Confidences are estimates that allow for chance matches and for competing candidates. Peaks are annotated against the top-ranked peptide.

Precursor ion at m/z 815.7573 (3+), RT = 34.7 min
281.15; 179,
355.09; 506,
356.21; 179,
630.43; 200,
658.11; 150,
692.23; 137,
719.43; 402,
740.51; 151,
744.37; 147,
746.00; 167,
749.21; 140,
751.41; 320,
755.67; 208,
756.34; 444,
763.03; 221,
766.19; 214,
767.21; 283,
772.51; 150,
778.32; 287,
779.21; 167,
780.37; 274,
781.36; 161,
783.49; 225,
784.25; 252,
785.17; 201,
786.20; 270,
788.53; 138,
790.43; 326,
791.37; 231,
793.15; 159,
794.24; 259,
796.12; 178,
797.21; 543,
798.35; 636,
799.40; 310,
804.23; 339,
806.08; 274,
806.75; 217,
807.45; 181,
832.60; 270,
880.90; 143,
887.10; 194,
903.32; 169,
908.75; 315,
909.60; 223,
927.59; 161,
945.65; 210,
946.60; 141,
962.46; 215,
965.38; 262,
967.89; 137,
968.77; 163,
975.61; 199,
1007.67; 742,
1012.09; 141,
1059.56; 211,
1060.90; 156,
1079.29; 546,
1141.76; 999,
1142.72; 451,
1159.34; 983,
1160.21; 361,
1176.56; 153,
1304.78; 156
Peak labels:
  719.43 y6
  832.60 y7
  945.65 y8
  1141.76 y10
  908.75 y16++
  965.38 y17++
  1079.29 y19++
  1159.34 y20++
  630.43 b5
  790.43 b6
  975.61 b8
  1176.56 b10
  1304.78 b11
  807.45 b14++
  927.59 y8-H2O
  772.51 b6-H2O
  946.60 y8 isotope
  1142.72 y10 isotope
Plausible peptides: {"KC(cam)EVLC(cam)GQSNKPVILTVEQSR": "99%"}
Mods: carbamidomethylation on C2 and carbamidomethylation on C6 | Chemical formula: C102H177N31O34S2 | Calculated mass: 2444.2516 Da | Precursor error: -0.6 ppm | Share of listed intensity explained: 35% | Source protein: Transmembrane 9 superfamily member 4 (Tm9sf4, Q4KLL4) | Residues: 99-119 | Species: Rattus norvegicus

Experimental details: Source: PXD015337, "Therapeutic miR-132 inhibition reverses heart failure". Species of origin: Rattus norvegicus. Experimental condition: material: neonatal rat cardiomyocytes, membrane protein fraction. The proteins underwent trypsin digestion. Acquisition was done on Orbitrap Fusion Lumos. Fragments were measured at unit resolution, so match them within 0.5 m/z.